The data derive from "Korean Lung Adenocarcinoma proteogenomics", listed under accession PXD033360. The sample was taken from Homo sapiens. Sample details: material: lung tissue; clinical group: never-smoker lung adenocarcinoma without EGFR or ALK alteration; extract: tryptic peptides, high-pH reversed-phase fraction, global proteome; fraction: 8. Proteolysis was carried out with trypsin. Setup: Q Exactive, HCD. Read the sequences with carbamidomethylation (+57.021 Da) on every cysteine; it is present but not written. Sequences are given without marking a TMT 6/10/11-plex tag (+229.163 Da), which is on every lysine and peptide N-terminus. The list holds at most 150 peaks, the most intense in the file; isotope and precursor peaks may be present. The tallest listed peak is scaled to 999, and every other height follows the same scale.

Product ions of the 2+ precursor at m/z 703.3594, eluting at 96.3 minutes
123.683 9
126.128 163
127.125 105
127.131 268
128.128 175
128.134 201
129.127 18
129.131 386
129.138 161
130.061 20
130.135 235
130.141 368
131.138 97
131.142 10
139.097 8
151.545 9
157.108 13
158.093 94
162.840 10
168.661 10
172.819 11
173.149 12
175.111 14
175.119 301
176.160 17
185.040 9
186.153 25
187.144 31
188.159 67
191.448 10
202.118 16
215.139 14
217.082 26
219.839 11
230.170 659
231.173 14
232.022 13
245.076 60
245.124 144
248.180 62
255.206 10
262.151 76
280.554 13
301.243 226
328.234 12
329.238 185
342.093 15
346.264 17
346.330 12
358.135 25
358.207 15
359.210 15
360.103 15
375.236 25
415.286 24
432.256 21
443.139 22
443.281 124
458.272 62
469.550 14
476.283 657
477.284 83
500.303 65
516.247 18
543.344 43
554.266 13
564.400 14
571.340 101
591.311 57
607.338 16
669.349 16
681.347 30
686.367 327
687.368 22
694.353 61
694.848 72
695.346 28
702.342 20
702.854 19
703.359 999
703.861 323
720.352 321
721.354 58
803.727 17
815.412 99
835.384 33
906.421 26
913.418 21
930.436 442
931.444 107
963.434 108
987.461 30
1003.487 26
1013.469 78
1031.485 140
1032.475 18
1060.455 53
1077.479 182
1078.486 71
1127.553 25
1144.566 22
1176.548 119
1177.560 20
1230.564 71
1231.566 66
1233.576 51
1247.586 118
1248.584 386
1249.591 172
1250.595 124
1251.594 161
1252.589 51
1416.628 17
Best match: VNGADEDTISR - 99%
Formula: C54[13C]4H97N16[15N]O23 | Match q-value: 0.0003 | Protein: Mitogen-activated protein kinase kinase kinase 5 (MAP3K5, Q99683) | Residues: 1319-1329 | Precursor neutral mass: 1404.704 Da | Residues the ladder does not order: none
Labelled peaks:
703.359 p²⁺
230.170 tag ion
476.283 y4
930.436 b7
129.131 reporter
130.141 reporter
686.367 b5
703.861 p²⁺ isotope
720.352 y6
175.119 y1
127.131 reporter
130.135 reporter
301.243 a1
128.134 reporter
329.238 b1
1077.479 y10
128.128 reporter
126.128 reporter
129.138 reporter
245.124 y2-NH3
1031.485 b8
443.281 b2
963.434 y9
931.444 b7 isotope
127.125 reporter
571.340 b4
815.412 b6
131.138 reporter
158.093 y1-NH3
477.284 y4 isotope
1013.469 b8-H2O
262.151 y2
694.848 p-NH3²⁺
1078.486 y10 isotope
500.303 b3
458.272 y4-H2O
694.353 p-H2O²⁺
245.076 int(DE)
721.354 y6 isotope
591.311 y5
1060.455 y10-NH3
543.344 a4
835.384 y7
187.144 int(TI-CO)
695.346 p-NH3²⁺ isotope
1003.487 a8
906.421 y8
217.082 int(DT)
375.236 y3
358.135 int(NGAD)
415.286 a2
687.368 b5 isotope
1144.566 b9
913.418 b7-NH3
129.127 reporter
358.207 y3-NH3
342.093 int(DED-H2O)
360.103 int(DED)
215.139 int(TI)
231.173 tag ion isotope
157.108 y1-H2O
131.142 reporter